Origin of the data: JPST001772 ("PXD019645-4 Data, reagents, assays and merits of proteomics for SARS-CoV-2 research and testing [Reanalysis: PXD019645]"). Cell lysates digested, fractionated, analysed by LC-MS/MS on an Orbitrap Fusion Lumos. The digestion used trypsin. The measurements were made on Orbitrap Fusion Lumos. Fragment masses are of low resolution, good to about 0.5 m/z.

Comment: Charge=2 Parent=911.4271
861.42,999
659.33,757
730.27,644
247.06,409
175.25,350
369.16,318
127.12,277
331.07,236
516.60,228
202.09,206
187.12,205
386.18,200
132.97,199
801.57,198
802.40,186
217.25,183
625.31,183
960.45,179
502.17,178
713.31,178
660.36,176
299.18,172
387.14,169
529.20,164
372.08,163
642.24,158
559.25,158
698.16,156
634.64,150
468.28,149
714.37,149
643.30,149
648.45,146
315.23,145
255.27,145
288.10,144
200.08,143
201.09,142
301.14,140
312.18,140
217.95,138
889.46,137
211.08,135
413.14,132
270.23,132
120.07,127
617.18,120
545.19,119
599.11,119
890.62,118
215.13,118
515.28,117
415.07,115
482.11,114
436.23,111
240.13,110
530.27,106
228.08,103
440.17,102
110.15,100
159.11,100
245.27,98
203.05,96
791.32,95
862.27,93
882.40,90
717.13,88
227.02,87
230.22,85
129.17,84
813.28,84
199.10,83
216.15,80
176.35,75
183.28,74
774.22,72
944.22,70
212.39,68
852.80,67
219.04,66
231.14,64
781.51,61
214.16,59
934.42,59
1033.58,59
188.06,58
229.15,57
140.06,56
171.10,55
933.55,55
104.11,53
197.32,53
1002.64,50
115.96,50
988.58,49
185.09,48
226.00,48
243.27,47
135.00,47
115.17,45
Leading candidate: MDVSNLAMVMAPNC(+57.02)LR - firm
Mods: carbamidomethylation on C14 | Formula: C74H128N22O23S4 | Monoisotopic mass: 1820.8406 Da | Bond coverage: 7 of 15 | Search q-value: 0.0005 | Stretches of unproven order: M1-D2, V3-M8, P12-C14
What each peak is:
861.42	y7
659.33	y5
730.27	y6
247.06	b2
175.25	y1
960.45	y8
713.31	b7-H2O or y6-NH3
529.20	b5-H2O
642.24	b6-H2O
288.10	y2
270.23	y2-H2O
415.07	b4-H2O
862.27	y7 13C
933.55	a9